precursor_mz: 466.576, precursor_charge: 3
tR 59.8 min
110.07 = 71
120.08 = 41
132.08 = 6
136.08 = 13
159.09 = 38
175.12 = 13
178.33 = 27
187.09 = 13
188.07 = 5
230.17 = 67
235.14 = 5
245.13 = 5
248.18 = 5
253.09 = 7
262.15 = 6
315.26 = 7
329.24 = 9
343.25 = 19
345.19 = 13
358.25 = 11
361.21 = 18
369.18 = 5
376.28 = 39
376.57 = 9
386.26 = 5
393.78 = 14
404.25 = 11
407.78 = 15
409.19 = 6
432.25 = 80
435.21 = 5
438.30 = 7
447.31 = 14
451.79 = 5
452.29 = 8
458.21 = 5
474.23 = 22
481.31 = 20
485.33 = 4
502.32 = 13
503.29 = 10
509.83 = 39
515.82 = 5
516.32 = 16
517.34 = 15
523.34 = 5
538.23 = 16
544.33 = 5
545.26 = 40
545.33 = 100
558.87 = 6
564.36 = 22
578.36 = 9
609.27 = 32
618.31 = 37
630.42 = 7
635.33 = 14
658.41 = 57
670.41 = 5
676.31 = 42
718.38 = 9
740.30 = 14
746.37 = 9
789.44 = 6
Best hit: [+229.1629]-MALLMAEM[+15.9949]SR, very strong
Modified residues: a TMT 6/10/11-plex tag on the N-terminus and oxidation on M8; Monoisotopic mass: 1396.7080 Da; Matched intensity: 43%; Backbone bonds with an ion: 9 of 9; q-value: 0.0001; Protein: Vinculin (VCL, P18206); Residues: 994-1003; Organism: Homo sapiens; Order taken from the database: none
What each peak is:
110.07 = 71 ?
120.08 = 41 ?
132.08 = 6 ?
136.08 = 13 ?
159.09 = 38 ?
175.12 = 13 y1
178.33 = 27 ?
187.09 = 13 ?
188.07 = 5 ?
230.17 = 67 tag ion
235.14 = 5 ?
245.13 = 5 y2-NH3
248.18 = 5 ?
253.09 = 7 ?
262.15 = 6 y2
315.26 = 7 ?
329.24 = 9 ?
343.25 = 19 ?
345.19 = 13 y3-CH4SO
358.25 = 11 ?
361.21 = 18 b1
369.18 = 5 ?
376.28 = 39 ?
376.57 = 9 ?
386.26 = 5 ?
393.78 = 14 ?
404.25 = 11 a2
407.78 = 15 ?
409.19 = 6 y3
432.25 = 80 b2
435.21 = 5 ?
438.30 = 7 ?
447.31 = 14 ?
451.79 = 5 ?
452.29 = 8 ?
458.21 = 5 ?
474.23 = 22 y4-CH4SO
481.31 = 20 ?
485.33 = 4 ?
502.32 = 13 ?
503.29 = 10 ?
509.83 = 39 ?
515.82 = 5 ?
516.32 = 16 ?
517.34 = 15 a3
523.34 = 5 ?
538.23 = 16 y4
544.33 = 5 ?
545.26 = 40 ?
545.33 = 100 b3
558.87 = 6 ?
564.36 = 22 ?
578.36 = 9 ?
609.27 = 32 y5
618.31 = 37 ?
630.42 = 7 a4
635.33 = 14 ?
658.41 = 57 b4
670.41 = 5 ?
676.31 = 42 y6-CH4SO
718.38 = 9 ?
740.30 = 14 y6
746.37 = 9 ?
789.44 = 6 ?

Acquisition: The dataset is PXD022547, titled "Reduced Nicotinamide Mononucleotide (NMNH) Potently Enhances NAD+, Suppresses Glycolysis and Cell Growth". The sample derives from Homo sapiens. Sample details: material: cultured cells. The digest was prepared with trypsin. Which instrument and fragmentation? Orbitrap Fusion Lumos and HCD.